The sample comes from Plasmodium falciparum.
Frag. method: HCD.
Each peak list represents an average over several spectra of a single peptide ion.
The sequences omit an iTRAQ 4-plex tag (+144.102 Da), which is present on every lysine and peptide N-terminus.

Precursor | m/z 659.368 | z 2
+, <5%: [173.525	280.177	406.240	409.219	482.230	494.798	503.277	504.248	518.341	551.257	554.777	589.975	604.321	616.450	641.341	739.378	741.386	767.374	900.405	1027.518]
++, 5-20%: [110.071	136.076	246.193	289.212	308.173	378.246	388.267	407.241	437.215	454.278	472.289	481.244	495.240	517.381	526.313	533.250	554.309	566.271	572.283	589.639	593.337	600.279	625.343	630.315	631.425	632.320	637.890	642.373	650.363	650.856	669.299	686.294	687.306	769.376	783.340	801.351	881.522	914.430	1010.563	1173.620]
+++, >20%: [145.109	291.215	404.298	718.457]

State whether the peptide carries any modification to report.
Negative.

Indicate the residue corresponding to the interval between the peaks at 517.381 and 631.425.
Taking the difference yields 114.044, in agreement with asparagine (N), residue mass 114.043.

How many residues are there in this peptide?
Length: 8 residues.

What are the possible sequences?
1. YEYSNILK	99%

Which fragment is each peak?
136.076 (imm(Y)), 145.109 (intact tag), 280.177 (a1), 291.215 (y1), 308.173 (b1), 404.298 (y2), 409.219 (a2), 437.215 (b2), 517.381 (y3), 572.283 (a3), 600.279 (b3), 631.425 (y4), 650.363 (precursor-H2O++), 650.856 (precursor-NH3++), 669.299 (b4-H2O), 687.306 (b4), 718.457 (y5), 783.340 (b5-H2O), 801.351 (b5), 881.522 (y6), 914.430 (b6), 1010.563 (y7), 1027.518 (b7)